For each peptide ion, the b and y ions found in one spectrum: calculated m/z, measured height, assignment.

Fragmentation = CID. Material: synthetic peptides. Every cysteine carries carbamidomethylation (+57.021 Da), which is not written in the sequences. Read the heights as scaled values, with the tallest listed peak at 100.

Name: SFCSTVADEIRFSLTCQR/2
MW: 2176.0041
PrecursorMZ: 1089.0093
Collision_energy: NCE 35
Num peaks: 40
395.138 3 b3
463.208 4 y3
482.170 1 b4
564.256 6 y4
583.218 3 b5
590.816 39 y9++
633.793 4 b11++
655.338 100 y10++
677.340 9 y5
682.286 4 b6
707.327 2 b12++
712.851 10 y11++
748.370 6 y12++
753.324 1 b7
764.372 21 y6
797.904 3 y13++
807.385 2 b14++
848.428 8 y14++
857.909 1 b15++
868.351 4 b8
891.944 12 y15++
911.440 33 y7
937.924 2 b16++
971.959 16 y16++
997.393 5 b9
1001.953 4 b17++
1045.493 14 y17++
1067.542 61 y8
1110.477 2 b10
1180.625 13 y9
1266.578 15 b11
1309.668 17 y10
1413.647 6 b12
1424.695 2 y11
1495.732 5 y12
1500.679 11 b13
1594.801 1 y13
1613.763 7 b14
1714.811 5 b15
1874.841 3 b16

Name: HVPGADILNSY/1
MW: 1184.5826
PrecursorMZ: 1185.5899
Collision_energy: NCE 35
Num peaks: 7
577.273 2 b6
690.357 3 b7
803.441 5 b8
917.484 4 b9
949.463 100 y9
1004.516 8 b10
1048.531 5 y10

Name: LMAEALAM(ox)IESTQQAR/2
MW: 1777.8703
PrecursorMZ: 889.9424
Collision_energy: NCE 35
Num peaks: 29
316.169 2 b3
374.215 8 y3
445.212 2 b4
502.273 15 y4
516.249 11 b5
575.780 1 y10++
603.321 14 y5
629.333 11 b6
632.322 9 y11++
667.840 6 y12++
690.353 36 y6
700.370 12 b7
767.880 10 y14++
819.396 32 y7
833.400 9 y15++
847.405 21 b8
932.480 9 y8
960.489 23 b9
1079.515 21 y9
1089.532 28 b10
1150.552 27 y10
1176.564 6 b11
1263.636 100 y11
1277.612 7 b12
1334.673 5 y12
1405.670 7 b13
1533.729 6 b14
1534.753 2 y14
1604.766 7 b15

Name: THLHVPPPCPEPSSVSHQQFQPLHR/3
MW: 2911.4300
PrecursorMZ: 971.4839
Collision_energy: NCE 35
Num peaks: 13
352.198 2 b3
489.257 3 b4
522.315 2 y4
588.325 18 b5
775.895 2 y13++
824.421 2 y14++
1066.010 4 y18++
1114.537 4 y19++
1163.063 100 y20++
1196.069 2 b21++
1212.598 6 y21++
1281.127 4 y22++
1337.669 1 y23++

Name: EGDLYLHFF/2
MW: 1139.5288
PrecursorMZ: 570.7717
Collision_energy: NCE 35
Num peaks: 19
166.086 11 y1
302.098 6 b3
313.155 34 y2
363.684 2 y5++
414.698 13 b7++
415.182 5 b4
420.226 4 y6++
450.214 49 y3
477.740 4 y7++
488.232 63 b8++
506.250 4 y8++
563.298 100 y4
578.246 3 b5
691.330 6 b6
726.361 98 y5
828.389 26 b7
839.445 6 y6
954.472 2 y7
975.457 40 b8

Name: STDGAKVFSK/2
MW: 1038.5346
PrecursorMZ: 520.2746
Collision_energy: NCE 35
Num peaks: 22
189.087 12 b2
234.145 17 y2
304.114 7 b3
304.692 2 y5++
340.211 1 y6++
361.135 3 b4
368.721 64 y7++
381.213 27 y3
403.706 1 b8++
426.235 100 y8++
432.173 7 b5
447.222 3 b9++
476.759 42 y9++
480.282 35 y4
560.267 4 b6
608.377 29 y5
659.336 19 b7
679.414 13 y6
736.435 57 y7
806.404 21 b8
851.462 68 y8
893.436 18 b9

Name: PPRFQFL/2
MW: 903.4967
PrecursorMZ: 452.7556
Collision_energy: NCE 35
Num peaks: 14
132.102 3 y1
249.645 1 b4++
279.170 29 y2
313.674 32 b5++
351.214 5 b3
387.208 100 b6++
404.229 22 y6++
407.229 3 y3
498.282 7 b4
554.297 1 y4
626.341 53 b5
710.398 8 y5
773.409 24 b6
807.451 83 y6